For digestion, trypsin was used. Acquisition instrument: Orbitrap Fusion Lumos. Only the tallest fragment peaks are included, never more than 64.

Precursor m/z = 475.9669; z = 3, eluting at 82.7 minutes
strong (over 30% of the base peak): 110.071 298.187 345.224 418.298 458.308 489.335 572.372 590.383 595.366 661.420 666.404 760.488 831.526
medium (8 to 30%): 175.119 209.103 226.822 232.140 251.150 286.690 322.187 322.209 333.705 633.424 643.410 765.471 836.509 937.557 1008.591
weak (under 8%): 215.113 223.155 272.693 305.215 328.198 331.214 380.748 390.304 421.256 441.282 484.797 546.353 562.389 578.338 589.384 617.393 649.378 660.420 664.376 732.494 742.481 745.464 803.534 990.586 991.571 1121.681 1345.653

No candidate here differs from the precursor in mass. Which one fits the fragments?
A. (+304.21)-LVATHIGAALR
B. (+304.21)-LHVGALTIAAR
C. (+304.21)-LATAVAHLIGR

(+304.21)-LATAVAHLIGR (C). Count of matched b and y ions: 3 for A, 3 for B and 19 for C.

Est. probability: 0.99
Ion assignments:
* 175.119 = y(1) +R
* 232.140 = y(2) +G
* 345.224 = y(3) +I
* 458.308 = y(4) +L
* 595.366 = y(5) +H
* 298.187 = y(5)++
* 666.404 = y(6) +A
* 333.705 = y(6)++
* 765.471 = y(7) +V
* 836.509 = y(8) +A
* 937.557 = y(9) +T
* 1008.591 = y(10) +A
* 418.298 = b(1) +(+304.21)-L
* 489.335 = b(2) +A
* 590.383 = b(3) +T
* 661.420 = b(4) +A
* 760.488 = b(5) +V
* 831.526 = b(6) +A
* 484.797 = b(7)++ +H
* 215.113 = y(2)-NH3
* 328.198 = y(3)-NH3
* 441.282 = y(4)-NH3
* 578.338 = y(5)-NH3
* 649.378 = y(6)-NH3
* 990.586 = y(10)-H2O
* 991.571 = y(10)-NH3
* 572.372 = b(3)-H2O
* 643.410 = b(4)-H2O
* 742.481 = b(5)-H2O
* 390.304 = a(1)
* 562.389 = a(3)
* 633.424 = a(4)
* 732.494 = a(5)
* 803.534 = a(6)
* 209.103 = internal-AH
* 223.155 = internal-HL-CO
* 251.150 = internal-HL
* 322.187 = internal-AHL
* 421.256 = internal-VAHL
* 110.071 = immonium H
* 305.215 = whole tag